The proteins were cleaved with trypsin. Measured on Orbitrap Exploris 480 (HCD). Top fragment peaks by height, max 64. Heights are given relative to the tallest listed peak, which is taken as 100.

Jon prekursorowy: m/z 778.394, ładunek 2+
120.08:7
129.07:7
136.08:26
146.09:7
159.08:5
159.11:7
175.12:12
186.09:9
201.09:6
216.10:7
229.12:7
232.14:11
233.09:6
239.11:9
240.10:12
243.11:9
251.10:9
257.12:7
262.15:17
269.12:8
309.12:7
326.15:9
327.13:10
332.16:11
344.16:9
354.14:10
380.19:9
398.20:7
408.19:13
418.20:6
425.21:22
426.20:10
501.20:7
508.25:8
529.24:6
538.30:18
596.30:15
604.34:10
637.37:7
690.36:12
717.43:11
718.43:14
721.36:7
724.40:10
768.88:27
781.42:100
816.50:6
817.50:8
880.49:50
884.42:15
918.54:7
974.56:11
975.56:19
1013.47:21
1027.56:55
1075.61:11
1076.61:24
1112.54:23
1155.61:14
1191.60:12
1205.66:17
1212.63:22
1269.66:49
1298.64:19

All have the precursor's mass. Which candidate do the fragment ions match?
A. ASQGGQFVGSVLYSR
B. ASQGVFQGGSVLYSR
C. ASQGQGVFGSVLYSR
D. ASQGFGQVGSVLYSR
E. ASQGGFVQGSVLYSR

The peptide is ASQGGQFVGSVLYSR (A). Number of matched b and y ions: 15 for A, 11 for B, 13 for C, 12 for D and 12 for E.

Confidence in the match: confident, 99%
Matched peaks:
175.12 y(1) +R
262.15 y(2) +S
425.21 y(3) +Y
538.30 y(4) +L
637.37 y(5) +V
724.40 y(6) +S
781.42 y(7) +G
880.49 y(8) +V
1027.56 y(9) +F
1155.61 y(10) +Q
1212.63 y(11) +G
1269.66 y(12) +G
159.08 b(2) +AS
344.16 b(4) +QG
529.24 b(6) +GQ
408.19 y(3)-NH3
690.36 y(13)-H2O++
269.12 b(3)-H2O
326.15 b(4)-H2O
327.13 b(4)-NH3
186.09 int. QG
216.10 int. SQ
243.11 int. QGG
120.08 Imm-F
136.08 Imm-Y
Further peaks fit a co-eluting peptide: YSVETGTVLTINTR, 2+, precursor 777.41. Ions: b(2) 251.10, y(5) 604.34, y(6) 717.43, y(7) 816.50, y(9) 974.56, y(10) 1075.61